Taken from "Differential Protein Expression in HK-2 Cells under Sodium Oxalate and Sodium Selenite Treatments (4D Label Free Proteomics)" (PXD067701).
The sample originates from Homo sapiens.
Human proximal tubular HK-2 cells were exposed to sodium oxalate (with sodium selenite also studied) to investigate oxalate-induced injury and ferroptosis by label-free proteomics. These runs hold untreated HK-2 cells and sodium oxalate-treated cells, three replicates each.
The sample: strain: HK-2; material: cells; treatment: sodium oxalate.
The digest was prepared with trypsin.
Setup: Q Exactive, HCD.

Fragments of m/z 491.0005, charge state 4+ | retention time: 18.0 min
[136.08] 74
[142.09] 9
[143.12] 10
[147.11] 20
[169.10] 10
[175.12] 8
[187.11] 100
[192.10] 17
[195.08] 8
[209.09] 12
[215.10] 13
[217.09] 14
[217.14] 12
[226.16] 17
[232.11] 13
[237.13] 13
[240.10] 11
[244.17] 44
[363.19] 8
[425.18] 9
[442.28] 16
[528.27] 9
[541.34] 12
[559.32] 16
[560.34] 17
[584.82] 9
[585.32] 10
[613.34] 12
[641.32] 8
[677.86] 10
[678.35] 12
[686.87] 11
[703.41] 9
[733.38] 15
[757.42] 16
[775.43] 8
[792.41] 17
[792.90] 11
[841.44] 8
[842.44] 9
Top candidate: DVYTQWHQQSQSTKPK
Probability: 0.90
Modified residues: none | Error: +14.8 ppm | Share of listed intensity explained: 56% | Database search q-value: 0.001 | Taxon: Homo sapiens | Observed mass: 1959.973 Da | Specificity: one end was not made by the enzyme | Residues the ladder does not order: D1-V2, T4-Q5, H7-Q9, S10-Q11, S12-K14
Ions assigned:
mz,ion
187.11,a2
136.08,imm. Y
244.17,y2
147.11,y1
226.16,y2-H2O
792.41,y13^2+
560.34,y5
757.42,y7-H2O
733.38,y12-NH3^2+
215.10,b2
677.86,y11^2+
585.32,y10^2+ M+1
584.82,y10^2+
775.43,y7